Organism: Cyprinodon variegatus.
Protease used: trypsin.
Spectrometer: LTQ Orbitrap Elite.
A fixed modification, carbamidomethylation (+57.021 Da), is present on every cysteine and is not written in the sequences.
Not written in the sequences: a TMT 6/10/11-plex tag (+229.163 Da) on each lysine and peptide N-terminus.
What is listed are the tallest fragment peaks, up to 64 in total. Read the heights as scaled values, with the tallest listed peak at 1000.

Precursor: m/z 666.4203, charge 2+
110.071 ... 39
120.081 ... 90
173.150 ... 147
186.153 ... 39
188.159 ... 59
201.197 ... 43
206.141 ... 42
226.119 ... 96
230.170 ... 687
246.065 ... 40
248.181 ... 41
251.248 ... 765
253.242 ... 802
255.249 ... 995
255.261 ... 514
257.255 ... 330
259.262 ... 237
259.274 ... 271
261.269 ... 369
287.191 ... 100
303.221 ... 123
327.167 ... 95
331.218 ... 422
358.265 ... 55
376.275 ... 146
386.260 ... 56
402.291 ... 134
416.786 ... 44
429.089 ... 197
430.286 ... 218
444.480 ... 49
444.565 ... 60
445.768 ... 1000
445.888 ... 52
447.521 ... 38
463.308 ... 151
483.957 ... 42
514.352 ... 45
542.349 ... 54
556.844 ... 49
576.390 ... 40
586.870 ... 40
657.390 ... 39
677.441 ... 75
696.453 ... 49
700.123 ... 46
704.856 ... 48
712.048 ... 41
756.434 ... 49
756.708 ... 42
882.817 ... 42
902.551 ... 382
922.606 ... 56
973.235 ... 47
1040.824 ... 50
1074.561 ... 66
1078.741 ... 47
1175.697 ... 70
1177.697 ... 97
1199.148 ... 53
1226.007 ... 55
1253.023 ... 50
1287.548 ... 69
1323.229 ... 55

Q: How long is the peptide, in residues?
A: Residue count: 8.

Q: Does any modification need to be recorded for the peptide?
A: No, none to report.

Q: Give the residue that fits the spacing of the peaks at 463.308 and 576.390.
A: The interval measures 113.082 and matches leucine or isoleucine (L/I), residue mass 113.084.

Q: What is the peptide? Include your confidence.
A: TVPQTISK (99%)

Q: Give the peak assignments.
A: y1 at 376.275, y2 at 463.308, y3 at 576.390, y4 at 677.441, y6 at 902.551, b1 at 331.218, b2 at 430.286, y1-H2O at 358.265, a1 at 303.221, a2 at 402.291, cleaved tag at 230.170